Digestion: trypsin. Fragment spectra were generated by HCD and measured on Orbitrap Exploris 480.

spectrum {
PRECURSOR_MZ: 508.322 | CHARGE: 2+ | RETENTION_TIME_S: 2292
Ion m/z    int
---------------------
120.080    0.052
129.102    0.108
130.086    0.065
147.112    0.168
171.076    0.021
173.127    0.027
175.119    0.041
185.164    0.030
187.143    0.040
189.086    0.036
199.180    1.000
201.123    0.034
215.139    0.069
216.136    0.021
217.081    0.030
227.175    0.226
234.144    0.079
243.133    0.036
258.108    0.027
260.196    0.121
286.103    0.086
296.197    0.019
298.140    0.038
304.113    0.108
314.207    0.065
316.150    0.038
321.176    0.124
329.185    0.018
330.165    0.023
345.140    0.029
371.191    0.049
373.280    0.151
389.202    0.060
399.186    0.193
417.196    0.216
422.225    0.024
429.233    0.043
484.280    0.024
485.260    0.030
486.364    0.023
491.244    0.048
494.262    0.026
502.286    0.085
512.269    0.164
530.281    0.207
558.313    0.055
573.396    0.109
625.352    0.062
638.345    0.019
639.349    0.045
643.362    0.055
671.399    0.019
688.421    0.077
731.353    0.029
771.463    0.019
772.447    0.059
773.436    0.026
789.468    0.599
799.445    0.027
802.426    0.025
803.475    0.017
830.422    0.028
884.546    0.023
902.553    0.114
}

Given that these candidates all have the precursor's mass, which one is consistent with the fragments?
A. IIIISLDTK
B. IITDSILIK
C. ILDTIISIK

Result: B, IITDSILIK. Matched b and y ion counts: 4 for A, 11 for B and 6 for C.

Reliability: very strong
Annotation: y1+ = 147.11, y2+ = 260.20, y3+ = 373.28, y4+ = 486.36, y5+ = 573.40, y6+ = 688.42, y7+ = 789.47, y8+ = 902.55, b2+ = 227.18, b5+ = 530.28, b6+ = 643.36, y1-H2O+ = 129.10, y1-NH3+ = 130.09, y6-NH3+ = 671.40, y7-H2O+ = 771.46, y7-NH3+ = 772.45, y8-H2O+ = 884.55, b5-H2O+ = 512.27, b6-H2O+ = 625.35, a2+ = 199.18, a5+ = 502.29, internal SI-CO = 173.13, internal IT-CO = 187.14, internal TD-CO = 189.09, internal SI = 201.12, internal IT = 215.14, internal TD = 217.08, internal TDS-H2O = 286.10, internal SIL-H2O = 296.20, internal DSI-H2O = 298.14, internal TDS = 304.11, internal SIL = 314.21, internal DSI = 316.15, internal ITD = 330.17, internal ITDS = 417.20, internal DSIL = 429.23